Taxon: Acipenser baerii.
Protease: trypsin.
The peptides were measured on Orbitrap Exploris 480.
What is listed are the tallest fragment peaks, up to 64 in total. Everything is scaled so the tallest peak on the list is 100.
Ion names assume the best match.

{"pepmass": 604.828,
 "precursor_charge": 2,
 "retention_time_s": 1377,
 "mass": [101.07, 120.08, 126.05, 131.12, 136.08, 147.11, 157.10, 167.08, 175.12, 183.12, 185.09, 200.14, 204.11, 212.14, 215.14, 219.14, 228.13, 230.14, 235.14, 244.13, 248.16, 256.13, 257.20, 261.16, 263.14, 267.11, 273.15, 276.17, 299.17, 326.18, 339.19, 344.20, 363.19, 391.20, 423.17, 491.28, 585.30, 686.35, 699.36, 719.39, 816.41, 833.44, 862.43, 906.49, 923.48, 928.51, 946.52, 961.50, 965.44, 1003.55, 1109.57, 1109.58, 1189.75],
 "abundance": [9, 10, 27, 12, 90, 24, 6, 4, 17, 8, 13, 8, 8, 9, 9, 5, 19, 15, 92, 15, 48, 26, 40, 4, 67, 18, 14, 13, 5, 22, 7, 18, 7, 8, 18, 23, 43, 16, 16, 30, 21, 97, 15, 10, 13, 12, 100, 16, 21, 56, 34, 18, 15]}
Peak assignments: 147.11 = y1+ +K | 248.16 = y2+ +T | 363.19 = y3+ +D | 491.28 = y4+ +K | 719.39 = y6+ +LD | 833.44 = y7+ +N | 946.52 = y8+ +I | 1109.58 = y9+ +Y | 263.14 = b2+ +VY | 961.50 = b8+ | 816.41 = y7-NH3+ | 928.51 = y8-H2O+ | 235.14 = a2+ | 200.14 = int(IN-CO) | 228.13 = int(IN) | 244.13 = int(DK) | 391.20 = int(YIN) | 136.08 = Y immonium
What it could be:
  VYINLDKDTK, probability 99%
Molecular formula: C54H89N13O18
Theoretical neutral mass: 1207.6449 Da
Explained intensity: 55%
Bond coverage: 8 of 9
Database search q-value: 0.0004
Measured neutral mass: 1207.641 Da
Order not shown by the fragments: L5-D6